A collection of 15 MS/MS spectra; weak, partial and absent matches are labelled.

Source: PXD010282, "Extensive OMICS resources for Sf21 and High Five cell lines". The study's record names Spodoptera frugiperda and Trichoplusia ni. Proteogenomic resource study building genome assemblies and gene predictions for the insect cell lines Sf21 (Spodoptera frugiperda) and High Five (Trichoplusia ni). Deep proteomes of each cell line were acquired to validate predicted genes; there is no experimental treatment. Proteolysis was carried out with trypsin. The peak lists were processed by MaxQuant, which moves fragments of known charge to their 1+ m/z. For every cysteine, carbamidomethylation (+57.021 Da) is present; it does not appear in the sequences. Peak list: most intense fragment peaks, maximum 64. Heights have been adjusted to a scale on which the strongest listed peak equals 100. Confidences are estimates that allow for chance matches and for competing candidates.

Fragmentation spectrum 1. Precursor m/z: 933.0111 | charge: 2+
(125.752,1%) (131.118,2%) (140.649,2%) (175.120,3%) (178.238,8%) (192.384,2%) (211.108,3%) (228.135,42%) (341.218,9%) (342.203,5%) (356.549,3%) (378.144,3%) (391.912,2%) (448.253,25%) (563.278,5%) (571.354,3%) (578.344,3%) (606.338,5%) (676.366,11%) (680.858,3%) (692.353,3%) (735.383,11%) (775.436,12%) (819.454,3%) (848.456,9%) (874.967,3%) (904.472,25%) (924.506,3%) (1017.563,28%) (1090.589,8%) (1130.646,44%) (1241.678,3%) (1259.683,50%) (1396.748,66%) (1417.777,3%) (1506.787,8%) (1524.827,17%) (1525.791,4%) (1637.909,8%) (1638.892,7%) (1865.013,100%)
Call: VQIQHELLEVIDSVSR
How sure: 99%
Alternatives: n/a
Explained peaks: {"175.120": "y1", "448.253": "y4", "563.278": "y5", "676.366": "y6", "775.436": "y7", "904.472": "y8", "1017.563": "y9", "1130.646": "y10", "1259.683": "y11", "1396.748": "y12", "1524.827": "y13", "1637.909": "y14", "819.454": "y14^2+", "228.135": "b2", "341.218": "b3", "606.338": "b5", "735.383": "b6", "848.456": "b7", "1090.589": "b9", "1417.777": "b12", "1241.678": "y11-H2O", "1506.787": "y13-H2O", "874.967": "y15-NH3^2+", "211.108": "b2-NH3", "578.344": "a5", "924.506": "precursor-NH3^2+", "1865.013": "precursor", "342.203": "internal LEV"}

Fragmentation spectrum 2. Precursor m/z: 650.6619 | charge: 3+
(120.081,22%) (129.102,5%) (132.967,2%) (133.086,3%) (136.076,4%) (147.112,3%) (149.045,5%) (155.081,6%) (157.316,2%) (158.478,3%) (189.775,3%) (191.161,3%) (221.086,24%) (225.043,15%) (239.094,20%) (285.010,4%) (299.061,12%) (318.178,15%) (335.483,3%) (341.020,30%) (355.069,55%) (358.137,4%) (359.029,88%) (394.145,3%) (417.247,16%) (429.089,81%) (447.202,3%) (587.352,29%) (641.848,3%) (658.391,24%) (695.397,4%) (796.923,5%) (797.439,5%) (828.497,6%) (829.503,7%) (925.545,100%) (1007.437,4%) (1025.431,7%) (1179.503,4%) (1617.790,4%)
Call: GENGPPGPDGFPGLAGIVGNK
How sure: 90%
Alternatives: n/a
Explained peaks: {"147.112": "y1", "318.178": "y3", "417.247": "y4", "587.352": "y6", "658.391": "y7", "828.497": "y9", "925.545": "y10", "796.923": "y17^2+", "358.137": "b4", "1025.431": "b11", "1179.503": "b13", "129.102": "y1-H2O", "1007.437": "b11-H2O", "120.081": "imm. F", "829.503": "y9 isotope"}

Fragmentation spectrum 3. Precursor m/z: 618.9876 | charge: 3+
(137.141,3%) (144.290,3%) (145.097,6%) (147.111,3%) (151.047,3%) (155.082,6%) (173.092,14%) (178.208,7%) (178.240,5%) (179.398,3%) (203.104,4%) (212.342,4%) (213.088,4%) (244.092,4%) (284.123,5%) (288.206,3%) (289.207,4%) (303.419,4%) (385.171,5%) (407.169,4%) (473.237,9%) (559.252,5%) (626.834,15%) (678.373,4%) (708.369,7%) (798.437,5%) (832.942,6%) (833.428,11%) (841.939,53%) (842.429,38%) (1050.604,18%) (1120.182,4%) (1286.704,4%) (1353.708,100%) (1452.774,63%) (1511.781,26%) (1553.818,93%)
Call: ATETVTSDRPHQLIMR
How sure: 90%
Alternatives: n/a
Explained peaks: {"1050.604": "y8", "626.834": "y10^2+", "1353.708": "y11", "1452.774": "y12", "1553.818": "y13", "841.939": "y14^2+", "173.092": "b2", "833.428": "y14-NH3^2+", "155.082": "b2-H2O", "284.123": "b3-H2O", "385.171": "b4-H2O", "145.097": "a2"}

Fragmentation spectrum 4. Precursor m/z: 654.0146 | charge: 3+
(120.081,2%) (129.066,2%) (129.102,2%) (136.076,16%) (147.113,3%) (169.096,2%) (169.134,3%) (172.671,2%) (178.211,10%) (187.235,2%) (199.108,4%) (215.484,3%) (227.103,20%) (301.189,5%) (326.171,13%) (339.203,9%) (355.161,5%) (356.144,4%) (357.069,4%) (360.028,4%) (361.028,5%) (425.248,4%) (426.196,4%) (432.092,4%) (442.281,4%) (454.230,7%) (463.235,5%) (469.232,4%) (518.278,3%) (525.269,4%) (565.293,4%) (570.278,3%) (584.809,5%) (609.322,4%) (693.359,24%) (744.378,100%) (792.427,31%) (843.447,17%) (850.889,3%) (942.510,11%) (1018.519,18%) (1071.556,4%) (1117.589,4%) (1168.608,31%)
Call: APVAPEQVPEVVPEEIEK
How sure: 99%
Alternatives: n/a
Explained peaks: {"147.113": "y1", "518.278": "y4", "744.378": "y6", "843.447": "y7", "942.510": "y8", "1071.556": "y9", "1168.608": "y10", "584.809": "y10^2+", "169.096": "b2", "339.203": "b4", "565.293": "b6", "693.359": "b7", "792.427": "b8", "1018.519": "b10", "1117.589": "b11", "129.102": "y1-H2O", "199.108": "internal PE-CO", "227.103": "internal PE", "326.171": "internal VPE", "355.161": "internal PEQ", "356.144": "internal PEE", "426.196": "internal APEQ", "454.230": "internal PEQV", "469.232": "internal PEEI"}

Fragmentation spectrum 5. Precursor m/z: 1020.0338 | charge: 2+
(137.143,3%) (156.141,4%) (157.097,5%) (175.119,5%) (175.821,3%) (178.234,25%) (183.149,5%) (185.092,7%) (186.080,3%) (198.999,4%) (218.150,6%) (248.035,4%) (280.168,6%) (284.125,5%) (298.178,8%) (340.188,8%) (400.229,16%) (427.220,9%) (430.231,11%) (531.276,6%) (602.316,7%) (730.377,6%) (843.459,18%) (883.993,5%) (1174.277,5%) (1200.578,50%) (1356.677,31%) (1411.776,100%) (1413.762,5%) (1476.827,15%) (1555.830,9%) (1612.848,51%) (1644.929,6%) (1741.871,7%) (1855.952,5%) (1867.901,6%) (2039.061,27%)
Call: SPLEGGSPSTALVLQAMPQR
How sure: 99%
Alternatives: n/a
Explained peaks: {"175.119": "y1", "400.229": "y3", "531.276": "y4", "602.316": "y5", "730.377": "y6", "843.459": "y7", "1411.776": "y13", "1555.830": "y15", "1612.848": "y16", "1741.871": "y17", "185.092": "b2", "298.178": "b3", "427.220": "b4", "280.168": "b3-H2O", "157.097": "a2", "2039.061": "precursor", "340.188": "internal PLE"}

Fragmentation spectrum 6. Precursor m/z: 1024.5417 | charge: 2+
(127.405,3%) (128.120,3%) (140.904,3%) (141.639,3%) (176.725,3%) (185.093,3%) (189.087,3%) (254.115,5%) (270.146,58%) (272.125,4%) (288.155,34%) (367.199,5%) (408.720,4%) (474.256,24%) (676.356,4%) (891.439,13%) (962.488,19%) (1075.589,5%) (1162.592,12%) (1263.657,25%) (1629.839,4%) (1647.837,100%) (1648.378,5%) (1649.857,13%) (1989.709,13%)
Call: TSVIPSSITSLASQTTPTEK
How sure: 90%
Alternatives: n/a
Explained peaks: {"474.256": "y4", "676.356": "y6", "891.439": "y8", "962.488": "y9", "1162.592": "y11", "1647.837": "y16", "189.087": "b2", "288.155": "b3", "1629.839": "y16-H2O", "270.146": "b3-H2O", "185.093": "internal PS", "254.115": "internal PSS-H2O", "272.125": "internal PSS"}

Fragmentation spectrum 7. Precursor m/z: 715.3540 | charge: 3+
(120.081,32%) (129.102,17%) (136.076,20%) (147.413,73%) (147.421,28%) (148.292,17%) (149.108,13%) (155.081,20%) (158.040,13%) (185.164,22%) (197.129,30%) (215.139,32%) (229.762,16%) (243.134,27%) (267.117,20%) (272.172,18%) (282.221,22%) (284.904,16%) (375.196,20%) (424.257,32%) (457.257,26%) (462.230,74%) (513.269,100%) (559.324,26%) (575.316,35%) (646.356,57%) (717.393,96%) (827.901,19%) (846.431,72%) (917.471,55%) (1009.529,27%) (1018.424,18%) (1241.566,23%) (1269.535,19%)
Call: ELIEQLNAGGDSAEAALSEAR
How sure: 90%
Alternatives: n/a
Explained peaks: {"375.196": "y3", "462.230": "y4", "575.316": "y5", "646.356": "y6", "717.393": "y7", "846.431": "y8", "917.471": "y9", "243.134": "b2", "215.139": "a2"}

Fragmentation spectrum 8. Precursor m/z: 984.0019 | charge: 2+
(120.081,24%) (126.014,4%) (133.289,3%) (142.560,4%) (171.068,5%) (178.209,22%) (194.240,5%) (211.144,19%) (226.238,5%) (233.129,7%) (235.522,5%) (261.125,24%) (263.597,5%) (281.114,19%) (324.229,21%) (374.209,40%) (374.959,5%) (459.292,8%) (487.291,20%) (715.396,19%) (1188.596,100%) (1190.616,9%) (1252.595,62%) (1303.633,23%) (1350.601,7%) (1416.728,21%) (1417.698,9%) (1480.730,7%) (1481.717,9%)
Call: YPLIIDPSGQATEFIM[Oxidation]R
How sure: 90%
Alternatives: n/a
Explained peaks: {"1252.595": "y11", "1480.730": "y13", "261.125": "b2", "374.209": "b3", "487.291": "b4", "715.396": "b6", "1188.596": "y11-CH4SO", "1303.633": "y12-CH4SO", "1350.601": "y12-NH3", "233.129": "a2", "211.144": "internal PL", "324.229": "internal PLI", "120.081": "imm. F"}

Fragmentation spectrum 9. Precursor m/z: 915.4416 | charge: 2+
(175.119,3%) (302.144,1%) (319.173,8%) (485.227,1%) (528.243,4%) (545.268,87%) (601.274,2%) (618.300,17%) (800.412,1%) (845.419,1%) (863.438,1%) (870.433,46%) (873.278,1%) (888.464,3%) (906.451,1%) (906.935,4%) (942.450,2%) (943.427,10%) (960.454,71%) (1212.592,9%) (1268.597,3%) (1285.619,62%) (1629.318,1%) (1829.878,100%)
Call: RAQFDAGVDPLDPESGR
How sure: 90%
Alternatives: n/a
Explained peaks: {"175.119": "y1", "319.173": "y3", "545.268": "y5", "870.433": "y8", "1212.592": "y12", "618.300": "b5", "960.454": "b9", "1285.619": "b12", "302.144": "y3-NH3", "528.243": "y5-NH3", "601.274": "b5-NH3", "942.450": "b9-H2O", "943.427": "b9-NH3", "1268.597": "b12-NH3", "906.935": "precursor-NH3^2+", "1829.878": "precursor"}

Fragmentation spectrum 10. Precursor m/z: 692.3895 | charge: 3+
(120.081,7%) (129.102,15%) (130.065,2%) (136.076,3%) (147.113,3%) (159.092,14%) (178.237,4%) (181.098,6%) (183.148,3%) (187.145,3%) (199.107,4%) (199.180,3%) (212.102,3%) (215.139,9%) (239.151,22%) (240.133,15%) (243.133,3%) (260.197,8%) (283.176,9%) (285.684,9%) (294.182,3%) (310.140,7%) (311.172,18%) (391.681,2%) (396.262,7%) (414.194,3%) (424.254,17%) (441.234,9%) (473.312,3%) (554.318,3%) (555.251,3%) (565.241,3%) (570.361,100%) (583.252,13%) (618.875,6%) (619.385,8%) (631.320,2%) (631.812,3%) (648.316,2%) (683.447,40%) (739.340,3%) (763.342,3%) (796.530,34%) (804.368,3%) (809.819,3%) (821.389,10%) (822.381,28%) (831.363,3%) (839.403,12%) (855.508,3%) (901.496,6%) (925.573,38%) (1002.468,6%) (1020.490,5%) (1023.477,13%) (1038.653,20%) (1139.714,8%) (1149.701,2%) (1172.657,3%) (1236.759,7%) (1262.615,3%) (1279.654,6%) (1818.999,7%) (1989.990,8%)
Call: QKPPDSWPTLEILPGGVIK
How sure: 99%
Alternatives: n/a
Explained peaks: {"147.113": "y1", "260.197": "y2", "473.312": "y5", "570.361": "y6", "285.684": "y6^2+", "683.447": "y7", "796.530": "y8", "925.573": "y9", "1038.653": "y10", "1139.714": "y11", "1236.759": "y12", "618.875": "y12^2+", "1818.999": "y17", "839.403": "b7", "129.102": "y1-H2O", "901.496": "y17-NH3^2+", "239.151": "b2-H2O", "240.133": "b2-NH3", "120.081": "b2-H2O^2+", "821.389": "b7-H2O", "822.381": "b7-NH3", "1020.490": "b9-NH3", "1262.615": "b11-NH3", "631.320": "b11-H2O^2+", "631.812": "b11-NH3^2+", "181.098": "internal PT-H2O", "187.145": "internal TL-CO", "199.107": "internal PT", "212.102": "internal PGG", "215.139": "internal TL", "243.133": "internal LE", "310.140": "internal PPD", "311.172": "internal PGGV", "424.254": "internal PGGVI", "441.234": "internal PTLE", "554.318": "internal PTLEI", "583.252": "internal PPDSW", "159.092": "imm. W"}

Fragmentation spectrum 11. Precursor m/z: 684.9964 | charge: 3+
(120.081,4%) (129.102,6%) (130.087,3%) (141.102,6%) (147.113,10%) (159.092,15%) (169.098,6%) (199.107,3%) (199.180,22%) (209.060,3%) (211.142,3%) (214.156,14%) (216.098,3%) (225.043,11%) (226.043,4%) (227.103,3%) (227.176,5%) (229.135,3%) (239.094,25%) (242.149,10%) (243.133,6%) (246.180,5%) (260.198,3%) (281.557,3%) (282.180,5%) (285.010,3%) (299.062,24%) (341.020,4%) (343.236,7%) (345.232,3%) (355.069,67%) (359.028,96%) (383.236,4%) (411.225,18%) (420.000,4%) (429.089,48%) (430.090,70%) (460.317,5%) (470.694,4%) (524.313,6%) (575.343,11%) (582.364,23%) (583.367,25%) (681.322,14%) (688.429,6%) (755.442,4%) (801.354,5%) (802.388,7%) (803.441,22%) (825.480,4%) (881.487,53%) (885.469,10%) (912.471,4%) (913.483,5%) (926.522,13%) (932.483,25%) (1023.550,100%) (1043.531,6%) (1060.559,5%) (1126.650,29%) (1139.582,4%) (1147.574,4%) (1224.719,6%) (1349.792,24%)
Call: APNFTSNSSSQEDIDSLLK
How sure: 90%
Alternatives: n/a
Explained peaks: {"147.113": "y1", "260.198": "y2", "460.317": "y4", "575.343": "y5", "688.429": "y6", "803.441": "y7", "932.483": "y8", "1060.559": "y9", "1147.574": "y10", "169.098": "b2", "129.102": "y1-H2O", "130.087": "y1-NH3", "1043.531": "y9-NH3", "801.354": "b8-H2O", "141.102": "a2", "120.081": "imm. F"}

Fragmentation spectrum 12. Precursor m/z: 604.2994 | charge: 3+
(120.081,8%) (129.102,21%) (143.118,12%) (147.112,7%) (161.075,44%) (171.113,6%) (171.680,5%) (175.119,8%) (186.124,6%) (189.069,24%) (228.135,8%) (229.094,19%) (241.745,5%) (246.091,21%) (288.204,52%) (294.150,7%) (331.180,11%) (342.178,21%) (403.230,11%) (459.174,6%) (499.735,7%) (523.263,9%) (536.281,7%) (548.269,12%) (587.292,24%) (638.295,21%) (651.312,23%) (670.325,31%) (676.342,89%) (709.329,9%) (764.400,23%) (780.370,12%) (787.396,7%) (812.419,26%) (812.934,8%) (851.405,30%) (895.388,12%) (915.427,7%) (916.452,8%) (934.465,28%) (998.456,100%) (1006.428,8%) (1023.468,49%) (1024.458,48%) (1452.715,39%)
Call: GMGLINNIFNDEAM[Oxidation]KK
How sure: 90%
Alternatives: n/a
Explained peaks: {"147.112": "y1", "851.405": "y7", "998.456": "y8", "499.735": "y8^2+", "670.325": "y11^2+", "1452.715": "y12", "189.069": "b2", "246.091": "b3", "129.102": "y1-H2O", "787.396": "y7-CH4SO", "934.465": "y8-CH4SO", "161.075": "a2", "342.178": "internal INN", "120.081": "imm. F"}

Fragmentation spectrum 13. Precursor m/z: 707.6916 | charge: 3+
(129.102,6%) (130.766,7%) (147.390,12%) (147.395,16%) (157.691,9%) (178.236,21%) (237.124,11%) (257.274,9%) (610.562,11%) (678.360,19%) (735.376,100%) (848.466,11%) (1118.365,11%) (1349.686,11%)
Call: YTPSPVNASLENLGGGEFLR
How sure: 60%
Alternatives: n/a
Explained peaks: {"678.360": "y6", "735.376": "y7", "848.466": "y8", "237.124": "a2"}

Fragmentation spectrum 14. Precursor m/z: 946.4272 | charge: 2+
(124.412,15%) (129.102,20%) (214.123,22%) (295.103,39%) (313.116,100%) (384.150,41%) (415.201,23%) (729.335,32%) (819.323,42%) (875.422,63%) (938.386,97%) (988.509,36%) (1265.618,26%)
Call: [Gln->pyro-Glu]-QSNANENYIDAYHEIK
How sure: 90%
Alternatives: n/a
Explained peaks: {"875.422": "y7", "988.509": "y8", "1265.618": "y10", "313.116": "b3", "384.150": "b4", "129.102": "y1-H2O", "295.103": "b3-H2O"}

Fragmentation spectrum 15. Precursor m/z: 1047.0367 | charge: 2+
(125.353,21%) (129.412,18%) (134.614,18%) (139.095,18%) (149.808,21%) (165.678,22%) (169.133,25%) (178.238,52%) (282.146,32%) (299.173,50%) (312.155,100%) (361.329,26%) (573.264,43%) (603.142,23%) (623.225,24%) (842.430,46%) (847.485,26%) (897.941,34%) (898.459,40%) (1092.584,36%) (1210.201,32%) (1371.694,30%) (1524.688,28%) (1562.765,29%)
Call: QGLPVDIYDHLGLVHSDSK
How sure: 60%
Alternatives: n/a
Explained peaks: {"573.264": "y5", "842.430": "y8", "1092.584": "y10", "897.941": "y16^2+", "299.173": "b3", "282.146": "b3-NH3", "312.155": "internal PVD"}